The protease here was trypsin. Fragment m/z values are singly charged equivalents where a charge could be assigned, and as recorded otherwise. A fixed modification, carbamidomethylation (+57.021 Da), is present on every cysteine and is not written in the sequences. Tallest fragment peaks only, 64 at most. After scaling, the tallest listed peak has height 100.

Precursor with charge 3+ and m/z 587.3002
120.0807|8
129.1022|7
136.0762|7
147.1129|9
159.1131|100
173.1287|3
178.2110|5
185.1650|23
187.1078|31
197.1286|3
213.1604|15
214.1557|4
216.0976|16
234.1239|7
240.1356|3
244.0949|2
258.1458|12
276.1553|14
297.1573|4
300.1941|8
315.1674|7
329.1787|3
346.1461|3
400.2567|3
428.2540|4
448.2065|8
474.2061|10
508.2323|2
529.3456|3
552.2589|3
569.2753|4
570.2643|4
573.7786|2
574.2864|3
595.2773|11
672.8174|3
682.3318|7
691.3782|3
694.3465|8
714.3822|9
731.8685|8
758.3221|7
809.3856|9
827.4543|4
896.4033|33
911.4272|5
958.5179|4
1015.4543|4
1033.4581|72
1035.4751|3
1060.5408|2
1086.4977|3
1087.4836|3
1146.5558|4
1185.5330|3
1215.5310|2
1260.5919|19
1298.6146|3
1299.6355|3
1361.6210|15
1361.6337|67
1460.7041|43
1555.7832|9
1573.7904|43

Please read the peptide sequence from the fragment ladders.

Precursor m/z = 587.3002, charge = 3+, neutral mass = 1758.879 Da.

Starting from water plus a proton (19.018), the y series reads from the C-terminus:
y1 147.1129: +128.0951 = K
y2 276.1553: +129.0424 = E
y4 448.2065: +172.0512 = a gap (could be D + G, in either order)
y5 595.2773: +147.0708 = F
y6 694.3465: +99.0692 = V
y8 896.4033: +202.0568 = a gap (could be D + S, in either order)
y9 1033.4581: +137.0548 = H
y10 1146.5558: +113.0977 = L/I
y11 1260.5919: +114.0361 = N
y12 1361.6337: +101.0418 = T
y13 1460.7041: +99.0704 = V
y14 1573.7904: +113.0863 = L/I
The last y ion falls 186.10 short of MH+, which corresponds to a gap (could be W, or S + V, in either order)

The b series goes from the N-terminus, and its starting value is a proton (1.007):
b2 187.1078: +186.1005 = a gap (could be S + V, in either order)
b3 300.1941: +113.0863 = L/I

That gives [gap 186.1005]LVTNLH[gap 202.0568]VF[gap 172.0512]EK; these steps do not settle the rest. L is written for L/I.

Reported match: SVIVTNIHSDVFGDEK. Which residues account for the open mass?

The gap of 186.1005 is SV, calculated 186.100.
The gap of 202.0568 is SD, calculated 202.059.
The gap of 172.0512 is GD, calculated 172.048.
Its calculated mass is 1758.879 Da, and the precursor gives 1758.879.

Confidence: 0.99
Annotated peaks:
120.0807 imm(F)
129.1022 y1-18
147.1129 y1
159.1131 a2
185.1650 internal VI-28
187.1078 b2
213.1604 internal VI
216.0976 internal TN
258.1458 y2-18
276.1553 y2
297.1573 internal VTN-18
300.1941 b3
315.1674 internal VTN
428.2540 internal IVTN
448.2065 y4
508.2323 y9-18(2+)
573.7786 y10(2+)
595.2773 y5
672.8174 y12-17(2+)
694.3465 y6
896.4033 y8
1015.4543 y9-18
1033.4581 y9
1146.5558 y10
1260.5919 y11
1361.6337 y12
1460.7041 y13
1555.7832 y14-18
1573.7904 y14